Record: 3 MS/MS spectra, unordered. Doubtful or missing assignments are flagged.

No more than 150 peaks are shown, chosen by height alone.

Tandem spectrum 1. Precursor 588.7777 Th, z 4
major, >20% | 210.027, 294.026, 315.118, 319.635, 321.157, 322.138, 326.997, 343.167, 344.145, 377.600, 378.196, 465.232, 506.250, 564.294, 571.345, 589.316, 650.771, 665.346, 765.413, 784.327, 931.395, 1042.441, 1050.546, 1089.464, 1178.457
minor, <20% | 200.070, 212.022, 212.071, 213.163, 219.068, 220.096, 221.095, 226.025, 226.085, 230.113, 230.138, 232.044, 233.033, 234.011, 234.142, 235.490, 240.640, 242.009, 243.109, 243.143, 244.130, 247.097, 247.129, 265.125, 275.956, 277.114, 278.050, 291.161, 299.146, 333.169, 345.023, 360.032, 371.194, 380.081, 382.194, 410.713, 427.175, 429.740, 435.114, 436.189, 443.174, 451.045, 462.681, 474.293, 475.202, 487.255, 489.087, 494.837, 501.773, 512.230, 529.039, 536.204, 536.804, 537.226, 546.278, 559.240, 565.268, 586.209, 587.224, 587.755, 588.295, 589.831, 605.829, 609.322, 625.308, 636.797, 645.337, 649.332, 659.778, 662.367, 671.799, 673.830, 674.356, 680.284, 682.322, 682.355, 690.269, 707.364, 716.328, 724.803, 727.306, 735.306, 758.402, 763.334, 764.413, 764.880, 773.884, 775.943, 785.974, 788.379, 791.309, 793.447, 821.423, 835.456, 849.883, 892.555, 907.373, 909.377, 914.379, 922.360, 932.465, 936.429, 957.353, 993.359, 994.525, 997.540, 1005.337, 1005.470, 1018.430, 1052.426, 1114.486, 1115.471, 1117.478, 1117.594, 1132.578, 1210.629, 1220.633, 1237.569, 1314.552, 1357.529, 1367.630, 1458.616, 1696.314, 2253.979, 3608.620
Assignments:
y2 +SK	234.142
y3 +G	291.161
b3 +GAN	243.109
b12	1117.478
b12++	559.240
y18-H2O++	932.465
b3-NH3	226.085
b14-H2O	1314.552
Shortlist: {"GANGNGMRSASNNTIVEATTDGSK": "35%", "something unlisted": "65%"}

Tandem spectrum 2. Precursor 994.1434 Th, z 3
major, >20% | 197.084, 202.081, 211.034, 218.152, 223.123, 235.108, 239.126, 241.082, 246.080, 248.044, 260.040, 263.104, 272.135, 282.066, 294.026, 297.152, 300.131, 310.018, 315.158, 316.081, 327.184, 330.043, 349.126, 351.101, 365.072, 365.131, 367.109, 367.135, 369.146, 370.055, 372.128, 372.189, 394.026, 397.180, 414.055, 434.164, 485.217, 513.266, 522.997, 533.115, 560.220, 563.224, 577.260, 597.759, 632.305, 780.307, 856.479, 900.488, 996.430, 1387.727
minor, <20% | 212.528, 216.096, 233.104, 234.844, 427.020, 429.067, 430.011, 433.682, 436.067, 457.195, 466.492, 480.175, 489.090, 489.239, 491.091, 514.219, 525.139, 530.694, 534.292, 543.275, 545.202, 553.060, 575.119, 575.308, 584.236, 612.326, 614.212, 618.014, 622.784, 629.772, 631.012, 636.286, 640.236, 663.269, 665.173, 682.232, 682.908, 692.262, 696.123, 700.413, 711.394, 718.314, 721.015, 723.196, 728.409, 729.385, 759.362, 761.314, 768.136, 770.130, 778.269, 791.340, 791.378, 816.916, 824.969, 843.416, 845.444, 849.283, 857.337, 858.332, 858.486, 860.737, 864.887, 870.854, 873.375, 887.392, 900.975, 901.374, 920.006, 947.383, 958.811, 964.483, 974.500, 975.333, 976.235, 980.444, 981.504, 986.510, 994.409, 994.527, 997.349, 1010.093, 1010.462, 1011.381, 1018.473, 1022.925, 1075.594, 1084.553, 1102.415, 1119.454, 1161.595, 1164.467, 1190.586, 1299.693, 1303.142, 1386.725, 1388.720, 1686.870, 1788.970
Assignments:
y2 +AK	218.152
y7	728.409
y8 +K	856.479
y12	1299.693
y13 +S	1386.725
y16 +SNV	1686.870
y17++ +I	900.488
b2 +DF	263.104
b4 +NG	434.164
b6 +QT	663.269
b5-NH3	545.202
b9-H2O	947.383
b11-NH3	1164.467
a2	235.108
Shortlist: {"DFNGQTNSTSEISNVSNLESKPLDANAK": "75%", "something unlisted": "25%"}

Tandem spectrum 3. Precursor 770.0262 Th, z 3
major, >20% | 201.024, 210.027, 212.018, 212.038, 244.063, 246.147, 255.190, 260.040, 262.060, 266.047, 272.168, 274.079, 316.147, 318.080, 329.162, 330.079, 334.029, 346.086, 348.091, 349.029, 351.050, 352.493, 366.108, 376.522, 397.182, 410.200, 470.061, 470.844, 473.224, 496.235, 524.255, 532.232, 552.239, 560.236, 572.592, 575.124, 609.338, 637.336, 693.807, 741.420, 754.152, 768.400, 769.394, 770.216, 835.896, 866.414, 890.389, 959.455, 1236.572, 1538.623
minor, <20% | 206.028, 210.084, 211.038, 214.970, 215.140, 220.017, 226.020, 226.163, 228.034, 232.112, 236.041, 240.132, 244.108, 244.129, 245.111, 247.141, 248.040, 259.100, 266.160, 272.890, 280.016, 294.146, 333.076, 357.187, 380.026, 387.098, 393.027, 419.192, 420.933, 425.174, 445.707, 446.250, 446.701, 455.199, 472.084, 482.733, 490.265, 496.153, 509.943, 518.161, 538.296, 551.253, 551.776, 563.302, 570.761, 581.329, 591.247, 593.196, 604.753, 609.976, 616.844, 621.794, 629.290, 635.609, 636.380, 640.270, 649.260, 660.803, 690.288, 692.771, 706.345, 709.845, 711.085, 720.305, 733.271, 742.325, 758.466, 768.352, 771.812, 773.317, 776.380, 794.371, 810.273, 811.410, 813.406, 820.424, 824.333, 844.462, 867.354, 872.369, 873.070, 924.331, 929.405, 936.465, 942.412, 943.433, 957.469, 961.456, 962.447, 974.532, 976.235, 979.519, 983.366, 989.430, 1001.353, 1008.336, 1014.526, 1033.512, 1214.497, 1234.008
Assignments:
y2 +PR	272.168
y7++	397.182
y8 +P	890.389
y8++	445.707
y17++	962.447
b8	959.455
b9++ +C(+57.02)	560.236
b12++ +VSL	709.845
b17++	961.456
b8-NH3	942.412
Shortlist: {"MRPNELAM(+15.99)C(+57.02)VSLPSSTMDPR": "65%", "M(+15.99)RPNELAMC(+57.02)VSLPSSTMDPR": "20%", "something unlisted": "15%"}
Protein match: Exoribonuclease II, mitochondrial (DSS1, P39112)

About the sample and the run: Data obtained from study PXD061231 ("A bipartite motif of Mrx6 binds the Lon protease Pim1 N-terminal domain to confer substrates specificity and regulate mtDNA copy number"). The sample derives from Saccharomyces cerevisiae. Isolated mitochondria solubilised in urea/thiourea, reduced, alkylated, trypsin digested (or on-bead digestion after immunoprecipitation), C18 stage-tip desalting; nano-LC C18 90 min gradient on Impact II Q-TOF, data-dependent top-18 MS/MS. The digestion used trypsin. These spectra were measured on impact II. The peak lists were processed by MaxQuant, which moves fragments of known charge to their 1+ m/z.